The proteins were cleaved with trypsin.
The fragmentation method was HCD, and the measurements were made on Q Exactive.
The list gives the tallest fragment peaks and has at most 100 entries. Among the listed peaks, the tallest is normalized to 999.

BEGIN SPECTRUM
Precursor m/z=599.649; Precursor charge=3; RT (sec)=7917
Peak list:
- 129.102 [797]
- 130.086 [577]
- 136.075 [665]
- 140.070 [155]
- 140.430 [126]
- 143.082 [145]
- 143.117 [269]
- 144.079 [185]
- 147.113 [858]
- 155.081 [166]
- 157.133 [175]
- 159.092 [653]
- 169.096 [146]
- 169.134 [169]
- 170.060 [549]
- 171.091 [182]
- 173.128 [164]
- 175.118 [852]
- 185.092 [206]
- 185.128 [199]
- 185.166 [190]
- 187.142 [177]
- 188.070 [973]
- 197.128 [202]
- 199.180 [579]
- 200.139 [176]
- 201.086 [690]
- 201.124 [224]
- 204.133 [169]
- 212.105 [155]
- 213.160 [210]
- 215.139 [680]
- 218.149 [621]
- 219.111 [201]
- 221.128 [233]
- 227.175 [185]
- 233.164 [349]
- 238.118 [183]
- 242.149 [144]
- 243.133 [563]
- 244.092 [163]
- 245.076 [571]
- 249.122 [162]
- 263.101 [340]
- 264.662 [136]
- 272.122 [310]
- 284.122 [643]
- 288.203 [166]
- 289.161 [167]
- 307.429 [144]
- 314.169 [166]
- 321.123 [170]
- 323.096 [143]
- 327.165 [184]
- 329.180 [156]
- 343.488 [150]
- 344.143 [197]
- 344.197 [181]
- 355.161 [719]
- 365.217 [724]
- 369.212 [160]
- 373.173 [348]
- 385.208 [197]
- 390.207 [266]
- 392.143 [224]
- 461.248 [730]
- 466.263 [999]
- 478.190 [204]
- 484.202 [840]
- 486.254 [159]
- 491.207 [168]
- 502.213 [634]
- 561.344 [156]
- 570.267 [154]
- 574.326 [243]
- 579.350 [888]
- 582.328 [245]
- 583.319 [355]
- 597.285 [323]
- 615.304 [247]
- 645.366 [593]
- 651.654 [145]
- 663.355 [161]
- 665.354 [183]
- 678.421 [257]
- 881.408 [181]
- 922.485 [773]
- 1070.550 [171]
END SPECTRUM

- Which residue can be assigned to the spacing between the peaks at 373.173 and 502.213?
  Here the gap is 129.040, a match for glutamate (E) with its residue mass of 129.043.

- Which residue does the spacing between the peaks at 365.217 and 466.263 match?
  The residue matching the gap of 101.046 is threonine (T), residue mass 101.048.

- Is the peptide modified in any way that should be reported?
  No, none.

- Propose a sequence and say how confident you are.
  - ETAAEILFDEVLTFAK: almost certain, 99%

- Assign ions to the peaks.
  129.102 y1-H2O+, 130.086 y1-NH3+, 147.113 y1+, 200.139 y2-H2O+, 201.124 y2-NH3+, 218.149 y2+, 272.122 int AAE, 284.122 b3-H2O+, 314.169 int AEI, 344.143 int DEV, 355.161 b4-H2O+, 365.217 y3+, 373.173 b4+, 385.208 int AAEI, 392.143 int FDE, 466.263 y4+, 484.202 b5-H2O+, 502.213 b5+, 561.344 y5-H2O+, 579.350 y5+, 597.285 b6-H2O+, 678.421 y6+, 922.485 y8+

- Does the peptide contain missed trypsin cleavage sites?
  Missed sites: 0.

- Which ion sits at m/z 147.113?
  What appears at m/z 147.113 is y1+, namely the last residue (K), charge 1+.